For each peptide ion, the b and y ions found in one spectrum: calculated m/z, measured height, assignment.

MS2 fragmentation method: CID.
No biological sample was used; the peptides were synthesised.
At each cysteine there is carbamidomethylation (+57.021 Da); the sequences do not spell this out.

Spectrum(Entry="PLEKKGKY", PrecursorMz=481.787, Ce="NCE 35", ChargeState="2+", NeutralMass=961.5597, ions=[
    (182.081, 7, "y1"),
    (211.144, 12, "b2"),
    (310.176, 1, "y2"),
    (312.197, 4, "y5(2+)"),
    (340.187, 10, "b3"),
    (367.198, 4, "y3"),
    (391.250, 100, "b7(2+)"),
    (433.261, 4, "y7(2+)"),
    (468.282, 7, "b4"),
    (495.293, 6, "y4"),
    (596.377, 1, "b5"),
    (623.388, 2, "y5"),
    (653.398, 1, "b6"),
    (752.430, 9, "y6"),
    (781.493, 1, "b7")
])

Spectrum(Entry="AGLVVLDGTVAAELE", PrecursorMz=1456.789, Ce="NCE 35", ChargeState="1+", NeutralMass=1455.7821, ions=[
    (440.287, 4, "b5"),
    (553.371, 4, "b6"),
    (668.398, 7, "b7"),
    (725.419, 6, "b8"),
    (732.377, 1, "y7"),
    (789.399, 7, "y8"),
    (826.467, 11, "b9"),
    (904.426, 3, "y9"),
    (925.535, 26, "b10"),
    (996.572, 34, "b11"),
    (1017.510, 8, "y10"),
    (1067.609, 35, "b12"),
    (1116.578, 4, "y11"),
    (1196.652, 100, "b13"),
    (1309.736, 89, "b14"),
    (1328.731, 3, "y13")
])

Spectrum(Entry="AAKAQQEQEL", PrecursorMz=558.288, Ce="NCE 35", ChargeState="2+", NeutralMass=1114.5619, ions=[
    (261.145, 7, "y2"),
    (271.176, 5, "b3"),
    (342.214, 5, "b4"),
    (389.203, 7, "y3"),
    (428.220, 9, "b8(2+)"),
    (470.272, 27, "b5"),
    (487.251, 4, "y8(2+)"),
    (492.741, 100, "b9(2+)"),
    (518.246, 13, "y4"),
    (522.770, 7, "y9(2+)"),
    (598.331, 22, "b6"),
    (646.304, 16, "y5"),
    (727.373, 12, "b7"),
    (774.363, 6, "y6"),
    (845.400, 18, "y7"),
    (855.432, 26, "b8"),
    (973.495, 3, "y8"),
    (984.474, 4, "b9")
])